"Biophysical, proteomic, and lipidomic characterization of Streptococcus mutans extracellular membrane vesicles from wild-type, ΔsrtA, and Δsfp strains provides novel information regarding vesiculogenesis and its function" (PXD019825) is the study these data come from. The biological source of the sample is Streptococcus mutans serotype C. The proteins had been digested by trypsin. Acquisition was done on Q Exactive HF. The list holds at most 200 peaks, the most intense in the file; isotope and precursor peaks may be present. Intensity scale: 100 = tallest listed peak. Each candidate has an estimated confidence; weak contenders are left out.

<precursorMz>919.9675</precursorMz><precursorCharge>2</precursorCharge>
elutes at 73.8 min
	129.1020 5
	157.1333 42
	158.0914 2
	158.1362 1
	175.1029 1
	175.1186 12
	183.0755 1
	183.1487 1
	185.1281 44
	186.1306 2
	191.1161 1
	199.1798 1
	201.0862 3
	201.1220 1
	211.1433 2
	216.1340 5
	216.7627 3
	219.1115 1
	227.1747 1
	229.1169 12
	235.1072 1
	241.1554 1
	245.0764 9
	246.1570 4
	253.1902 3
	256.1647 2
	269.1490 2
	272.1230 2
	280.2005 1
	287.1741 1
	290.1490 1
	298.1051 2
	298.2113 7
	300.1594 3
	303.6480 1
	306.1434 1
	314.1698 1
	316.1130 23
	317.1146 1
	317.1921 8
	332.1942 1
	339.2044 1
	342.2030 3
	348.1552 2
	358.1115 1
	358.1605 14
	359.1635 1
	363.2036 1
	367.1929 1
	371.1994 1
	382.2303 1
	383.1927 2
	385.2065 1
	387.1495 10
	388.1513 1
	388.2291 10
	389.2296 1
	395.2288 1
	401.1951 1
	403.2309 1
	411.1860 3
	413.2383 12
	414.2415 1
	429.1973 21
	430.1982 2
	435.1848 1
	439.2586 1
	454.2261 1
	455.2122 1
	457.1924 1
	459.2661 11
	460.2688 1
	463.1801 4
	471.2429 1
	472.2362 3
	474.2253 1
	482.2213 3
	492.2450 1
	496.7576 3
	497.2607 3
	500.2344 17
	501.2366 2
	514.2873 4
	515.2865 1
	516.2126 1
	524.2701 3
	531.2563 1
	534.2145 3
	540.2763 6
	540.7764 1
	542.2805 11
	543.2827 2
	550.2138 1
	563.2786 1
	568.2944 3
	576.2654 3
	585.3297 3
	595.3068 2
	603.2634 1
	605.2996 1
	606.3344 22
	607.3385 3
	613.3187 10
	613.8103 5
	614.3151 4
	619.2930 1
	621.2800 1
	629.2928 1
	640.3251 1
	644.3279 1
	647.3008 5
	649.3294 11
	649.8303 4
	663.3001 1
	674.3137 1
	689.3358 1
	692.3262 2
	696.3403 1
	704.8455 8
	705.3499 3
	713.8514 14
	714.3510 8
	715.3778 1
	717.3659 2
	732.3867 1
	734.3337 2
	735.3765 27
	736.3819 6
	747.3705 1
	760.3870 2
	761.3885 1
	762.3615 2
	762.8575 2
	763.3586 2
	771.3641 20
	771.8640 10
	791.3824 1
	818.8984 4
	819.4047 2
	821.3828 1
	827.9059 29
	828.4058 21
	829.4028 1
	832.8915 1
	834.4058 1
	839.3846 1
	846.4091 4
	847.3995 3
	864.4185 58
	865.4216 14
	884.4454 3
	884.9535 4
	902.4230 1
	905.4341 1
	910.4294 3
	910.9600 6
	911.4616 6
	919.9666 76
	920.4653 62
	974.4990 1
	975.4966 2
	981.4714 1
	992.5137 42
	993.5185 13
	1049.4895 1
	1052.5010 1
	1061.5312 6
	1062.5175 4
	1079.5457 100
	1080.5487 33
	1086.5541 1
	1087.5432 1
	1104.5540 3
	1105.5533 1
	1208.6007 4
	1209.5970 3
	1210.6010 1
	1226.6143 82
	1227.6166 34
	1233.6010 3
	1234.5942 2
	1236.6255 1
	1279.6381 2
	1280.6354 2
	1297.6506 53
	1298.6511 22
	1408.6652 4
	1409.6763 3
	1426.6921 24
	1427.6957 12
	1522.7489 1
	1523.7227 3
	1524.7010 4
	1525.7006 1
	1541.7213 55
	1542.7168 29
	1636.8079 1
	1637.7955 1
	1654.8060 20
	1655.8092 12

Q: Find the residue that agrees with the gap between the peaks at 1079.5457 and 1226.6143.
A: The two peaks differ by 147.0686; this matches phenylalanine (F), residue mass 147.0684.

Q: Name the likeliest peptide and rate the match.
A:
1. AIIDEAFSKEEFAAAAR: firm, 99%

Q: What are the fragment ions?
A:
a2: 157.1333
y1-NH3: 158.0914
a2 isotope: 158.1362
y1: 175.1186
internal-EA-H2O: 183.0755
b2: 185.1281
b2 isotope: 186.1306
internal-AF-CO: 191.1161
internal-II-CO: 199.1798
internal-EA: 201.0862
internal-ID-CO: 201.1220
internal-SK: 216.1340
internal-AF: 219.1115
internal-II: 227.1747
internal-ID: 229.1169
internal-FS: 235.1072
internal-DE: 245.0764
y2: 246.1570
b3-H2O: 280.2005
internal-FAA: 290.1490
internal-DEA-H2O: 298.1051
b3: 298.2113
internal-AFS: 306.1434
internal-DEA: 316.1130
internal-DEA isotope: 317.1146
y3: 317.1921
internal-IID: 342.2030
internal-EAF: 348.1552
internal-IDE: 358.1605
internal-IDE isotope: 359.1635
internal-FSK: 363.2036
y4-NH3: 371.1994
y4: 388.2291
y4 isotope: 389.2296
b4-H2O: 395.2288
b4: 413.2383
b4 isotope: 414.2415
internal-IDEA: 429.1973
internal-IDEA isotope: 430.1982
internal-EAFS: 435.1848
y5: 459.2661
y5 isotope: 460.2688
internal-DEAF: 463.1801
internal-IIDE: 471.2429
internal-FSKE: 492.2450
y9^2: 496.7576
y9^2 isotope: 497.2607
a5: 514.2873
a5 isotope: 515.2865
b5-H2O: 524.2701
y10^2: 540.2763
y10^2 isotope: 540.7764
b5: 542.2805
b5 isotope: 543.2827
b6-H2O: 595.3068
y11-NH3^2: 605.2996
y6: 606.3344
y6 isotope: 607.3385
b6: 613.3187
y11^2: 613.8103
y11^2 isotope: 614.3151
y12-H2O^2: 640.3251
y12^2: 649.3294
y12^2 isotope: 649.8303
y13-H2O^2: 704.8455
y13-H2O^2 isotope: 705.3499
y13^2: 713.8514
y13^2 isotope: 714.3510
y7-H2O: 717.3659
a7: 732.3867
y7: 735.3765
y7 isotope: 736.3819
b7: 760.3870
b7 isotope: 761.3885
y14-H2O^2: 762.3615
y14-H2O^2 isotope: 762.8575
y14-H2O^2 2nd isotope: 763.3586
y14^2: 771.3641
y14^2 isotope: 771.8640
y15-H2O^2: 818.8984
y15-H2O^2 isotope: 819.4047
y15^2: 827.9059
y15^2 isotope: 828.4058
y8-H2O: 846.4091
y8-NH3: 847.3995
y8: 864.4185
y8 isotope: 865.4216
y16^2: 884.4454
y16^2 isotope: 884.9535
p-H2O^2: 910.9600
p-H2O^2 isotope: 911.4616
p^2: 919.9666
p^2 isotope: 920.4653
y9-H2O: 974.4990
y9: 992.5137
y9 isotope: 993.5185
y10-H2O: 1061.5312
y10-NH3: 1062.5175
y10: 1079.5457
y10 isotope: 1080.5487
b10-H2O: 1086.5541
b10: 1104.5540
b10 isotope: 1105.5533
y11-H2O: 1208.6007
y11-H2O isotope: 1209.5970
y11-H2O 2nd isotope: 1210.6010
y11: 1226.6143
y11 isotope: 1227.6166
b11: 1233.6010
b11 isotope: 1234.5942
y12-H2O: 1279.6381
y12-NH3: 1280.6354
y12: 1297.6506
y12 isotope: 1298.6511
y13: 1426.6921
y13 isotope: 1427.6957
b14: 1522.7489
y14-NH3: 1524.7010
y14-NH3 isotope: 1525.7006
y14: 1541.7213
y14 isotope: 1542.7168
y15: 1654.8060
y15 isotope: 1655.8092

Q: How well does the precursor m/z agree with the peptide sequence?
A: The expected m/z is 919.9678, making the error -0.3 ppm.

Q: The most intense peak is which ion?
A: The signal at m/z 1079.5457 is annotated y10: the last 10 residues (SKEEFAAAAR), charge 1+.

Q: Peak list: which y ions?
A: y1, y2, y3, y4, y5, y6, y7, y8, y9, y10, y11, y12, y13, y14, y15 and y16.

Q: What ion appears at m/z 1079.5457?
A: The peak at m/z 1079.5457 is the ion y10, which here means the last 10 residues (SKEEFAAAAR), charge 1+.